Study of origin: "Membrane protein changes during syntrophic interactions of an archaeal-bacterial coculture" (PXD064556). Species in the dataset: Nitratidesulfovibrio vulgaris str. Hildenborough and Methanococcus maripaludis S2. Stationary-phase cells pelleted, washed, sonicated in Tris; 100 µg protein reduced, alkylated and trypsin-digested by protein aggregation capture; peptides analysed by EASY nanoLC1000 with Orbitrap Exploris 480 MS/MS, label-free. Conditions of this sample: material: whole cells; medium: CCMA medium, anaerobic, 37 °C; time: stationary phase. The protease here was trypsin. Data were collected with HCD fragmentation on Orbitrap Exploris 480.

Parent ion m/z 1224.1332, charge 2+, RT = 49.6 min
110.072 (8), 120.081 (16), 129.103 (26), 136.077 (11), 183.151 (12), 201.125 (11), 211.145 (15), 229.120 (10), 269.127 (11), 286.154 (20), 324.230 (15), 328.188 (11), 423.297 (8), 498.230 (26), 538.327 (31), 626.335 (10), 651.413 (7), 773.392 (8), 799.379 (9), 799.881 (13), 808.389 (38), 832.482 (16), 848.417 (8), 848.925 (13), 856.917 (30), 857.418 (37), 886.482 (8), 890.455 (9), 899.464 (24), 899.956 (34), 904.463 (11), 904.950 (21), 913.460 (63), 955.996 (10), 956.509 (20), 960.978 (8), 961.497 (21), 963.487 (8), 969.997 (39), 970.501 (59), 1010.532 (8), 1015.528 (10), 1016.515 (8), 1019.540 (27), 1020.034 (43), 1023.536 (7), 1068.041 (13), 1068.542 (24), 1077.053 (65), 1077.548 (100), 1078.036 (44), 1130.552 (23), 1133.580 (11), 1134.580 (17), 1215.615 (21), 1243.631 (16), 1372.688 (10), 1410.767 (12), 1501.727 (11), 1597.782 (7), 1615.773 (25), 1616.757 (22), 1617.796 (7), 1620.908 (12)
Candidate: ERPDKFLEDLEENPLLVDIY (confidence 99%)
PTMs: none; Bonds covered: 17 of 19; Measured neutral mass: 2446.252 Da
Annotated peaks:
1077.548: b18++ M+1
1077.053: b18++
913.460: b15++
970.501: b16++ M+1
1020.034: b17++ M+1
969.997: b16++
808.389: b13++
857.418: b14++ M+1
538.327: int PLLVD
856.917: b14++
1019.540: b17++
498.230: b4+
1615.773: b13+
1068.542: b18-NH3++
1130.552: b9+
1215.615: precursor-NH3++
904.950: b15-NH3++
961.497: b16-NH3++
286.154: b2+
1243.631: b10+
832.482: y7+
120.081: immonium F
211.145: int PL
324.230: int PLL
799.881: b13-NH3++
848.925: b14-NH3++ M+1
1068.041: b18-H2O++
183.151: int PL-CO
1501.727: b12+
269.127: b2-NH3+
136.077: immonium Y
1133.580: b19++
201.125: int DL-CO
328.188: int LVD
904.463: b15-H2O++
1015.528: b8+
626.335: b5+
1372.688: b11+
229.120: int DL
799.379: b13-H2O++
848.417: b14-NH3++
423.297: int PLLV
1010.532: b17-H2O++
960.978: b16-H2O++
886.482: b7+
773.392: b6+
1597.782: b13-H2O+
651.413: int PLLVDI